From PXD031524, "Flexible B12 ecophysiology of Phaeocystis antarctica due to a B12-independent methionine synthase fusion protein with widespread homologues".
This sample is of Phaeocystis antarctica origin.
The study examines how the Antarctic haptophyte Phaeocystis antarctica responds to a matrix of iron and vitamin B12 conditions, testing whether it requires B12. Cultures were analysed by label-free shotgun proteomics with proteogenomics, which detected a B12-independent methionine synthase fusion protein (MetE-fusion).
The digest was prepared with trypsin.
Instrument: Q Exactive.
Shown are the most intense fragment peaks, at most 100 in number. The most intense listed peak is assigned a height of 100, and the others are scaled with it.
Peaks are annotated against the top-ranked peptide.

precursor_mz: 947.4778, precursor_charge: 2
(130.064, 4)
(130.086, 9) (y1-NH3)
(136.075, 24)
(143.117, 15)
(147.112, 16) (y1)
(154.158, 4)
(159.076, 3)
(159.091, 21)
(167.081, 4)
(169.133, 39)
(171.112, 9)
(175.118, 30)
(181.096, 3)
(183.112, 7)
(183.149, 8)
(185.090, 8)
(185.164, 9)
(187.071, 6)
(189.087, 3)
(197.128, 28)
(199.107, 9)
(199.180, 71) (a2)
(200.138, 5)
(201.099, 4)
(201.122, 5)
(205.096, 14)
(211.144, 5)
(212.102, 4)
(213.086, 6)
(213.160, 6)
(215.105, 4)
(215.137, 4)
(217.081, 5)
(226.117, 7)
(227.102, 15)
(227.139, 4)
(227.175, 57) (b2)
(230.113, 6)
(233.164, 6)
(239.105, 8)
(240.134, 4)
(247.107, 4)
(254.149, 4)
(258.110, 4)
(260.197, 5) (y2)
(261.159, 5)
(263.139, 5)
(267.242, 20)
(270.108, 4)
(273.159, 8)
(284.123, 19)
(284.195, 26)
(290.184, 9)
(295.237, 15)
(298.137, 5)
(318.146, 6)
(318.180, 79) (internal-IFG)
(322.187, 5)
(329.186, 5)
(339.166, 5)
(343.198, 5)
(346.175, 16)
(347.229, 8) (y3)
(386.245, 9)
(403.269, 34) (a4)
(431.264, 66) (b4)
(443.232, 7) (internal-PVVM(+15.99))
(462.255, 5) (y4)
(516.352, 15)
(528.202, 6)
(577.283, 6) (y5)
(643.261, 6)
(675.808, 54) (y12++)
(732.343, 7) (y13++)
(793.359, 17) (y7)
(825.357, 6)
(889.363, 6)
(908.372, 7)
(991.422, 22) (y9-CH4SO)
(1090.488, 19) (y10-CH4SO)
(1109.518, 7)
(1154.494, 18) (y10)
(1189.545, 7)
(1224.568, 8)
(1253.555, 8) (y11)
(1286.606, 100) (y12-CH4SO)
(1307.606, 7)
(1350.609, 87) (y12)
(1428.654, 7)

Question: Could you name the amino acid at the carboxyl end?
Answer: Lysine (K)

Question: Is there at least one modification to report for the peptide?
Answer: Yes (oxidation on M9).

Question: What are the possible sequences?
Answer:
1) LIFGLPVVM(+15.99)DTDDDSIK (firm, 98%)

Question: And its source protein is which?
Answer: Sulfate adenylyltransferase (PANT1444_LOCUS11596, A0A7S0HQS1), residues 106 to 122.

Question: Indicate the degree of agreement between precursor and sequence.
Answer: -1.6 ppm, based on a calculated m/z of 947.4793.

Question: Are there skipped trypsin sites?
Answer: No missed sites.

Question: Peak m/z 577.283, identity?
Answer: That peak, m/z 577.283, is y5: the last 5 residues (DDSIK), charge 1+.